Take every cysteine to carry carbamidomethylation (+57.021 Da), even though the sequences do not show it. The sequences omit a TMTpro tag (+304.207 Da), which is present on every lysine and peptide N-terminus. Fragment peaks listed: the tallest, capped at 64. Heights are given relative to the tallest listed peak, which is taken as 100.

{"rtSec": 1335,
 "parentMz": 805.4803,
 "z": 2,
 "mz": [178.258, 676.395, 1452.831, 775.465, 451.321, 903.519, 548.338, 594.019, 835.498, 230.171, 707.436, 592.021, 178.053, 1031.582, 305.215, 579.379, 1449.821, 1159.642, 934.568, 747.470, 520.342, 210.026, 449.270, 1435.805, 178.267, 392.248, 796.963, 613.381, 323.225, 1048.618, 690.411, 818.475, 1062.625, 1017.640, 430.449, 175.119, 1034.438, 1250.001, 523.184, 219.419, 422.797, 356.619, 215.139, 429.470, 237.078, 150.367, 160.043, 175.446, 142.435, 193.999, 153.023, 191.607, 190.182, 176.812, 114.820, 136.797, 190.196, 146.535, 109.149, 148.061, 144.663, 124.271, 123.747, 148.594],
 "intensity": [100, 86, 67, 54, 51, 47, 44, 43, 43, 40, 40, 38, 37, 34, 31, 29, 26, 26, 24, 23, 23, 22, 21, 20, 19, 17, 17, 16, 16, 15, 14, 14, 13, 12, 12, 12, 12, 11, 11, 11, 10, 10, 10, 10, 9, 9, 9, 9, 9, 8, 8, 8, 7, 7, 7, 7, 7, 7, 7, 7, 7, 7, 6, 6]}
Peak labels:
* 305.215 = cleaved tag
* 392.248 = b1
* 449.270 = b2
* 451.321 = y1
* 520.342 = a3
* 548.338 = b3
* 579.379 = y2
* 676.395 = b4
* 690.411 = y3-17
* 707.436 = y3
* 747.470 = a5
* 775.465 = b5
* 796.963 = precursor-17(2+)
* 818.475 = y4-17
* 835.498 = y4
* 903.519 = b6
* 934.568 = y5
* 1031.582 = b7
* 1062.625 = y6
* 1159.642 = b8
Likeliest peptide: SGVQVQQQK
Probability correct: 99%
Molecular formula: C57[13C]14H122N16[15N]4O21; Calculated mass: 1608.9444 Da; Intensity explained: 47%; Cleavages seen: 8 of 8; Source protein: Syncoilin (Sync, Q9EPM5); Residues: 415-423; Measured neutral mass: 1608.946 Da

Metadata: Species sampled: Mus musculus. The sample: material: heart. The protease here was trypsin. Spectra were recorded on Orbitrap Fusion Lumos using HCD fragmentation.